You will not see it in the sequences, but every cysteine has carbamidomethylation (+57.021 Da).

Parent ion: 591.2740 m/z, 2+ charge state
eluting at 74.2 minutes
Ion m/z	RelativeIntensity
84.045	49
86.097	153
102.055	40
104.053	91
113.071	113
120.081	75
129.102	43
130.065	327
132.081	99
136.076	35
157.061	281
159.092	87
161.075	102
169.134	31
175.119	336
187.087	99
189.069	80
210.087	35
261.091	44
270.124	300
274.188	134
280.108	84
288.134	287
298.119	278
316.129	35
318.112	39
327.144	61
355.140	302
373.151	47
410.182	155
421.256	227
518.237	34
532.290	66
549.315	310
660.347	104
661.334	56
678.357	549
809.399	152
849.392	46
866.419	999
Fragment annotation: {"y(1) +R": 175.119, "y(2) +V": 274.188, "y(3) +F": 421.256, "y(4) +Q": 549.315, "y(5) +E": 678.357, "y(6) +M": 809.399, "y(7) +G": 866.419, "b(2) +EW": 316.129, "b(3) +G": 373.151, "y(4)-NH3": 532.290, "y(5)-H2O": 660.347, "y(5)-NH3": 661.334, "y(7)-NH3": 849.392, "y(8)-NH3++": 518.237, "b(2)-H2O": 298.119, "b(3)-H2O": 355.140, "a(1)": 102.055, "a(2)": 288.134, "int(GM-CO)": 161.075, "int(GM)": 189.069, "int(ME)": 261.091, "int(GME)": 318.112, "imm. E-H2O": 84.045, "imm. M": 104.053, "imm. F": 120.081, "imm. W": 159.092}
Sequence: EWGMEQFVR, probability 99%
Monoisotopic mass: 1180.5335 Da; Error: -0.1 ppm; Share of listed intensity explained: 72%; Bond coverage: 7 of 8; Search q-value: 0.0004; Observed mass: 1180.533 Da; Order taken from the database: E1-W2

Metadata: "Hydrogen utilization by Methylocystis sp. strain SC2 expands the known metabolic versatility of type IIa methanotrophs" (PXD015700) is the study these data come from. The biological material was derived from Methylocystis hydrogenophila. Recorded for this sample: strain: SC2; material: cells. The protease here was trypsin. Acquisition instrument: Q Exactive.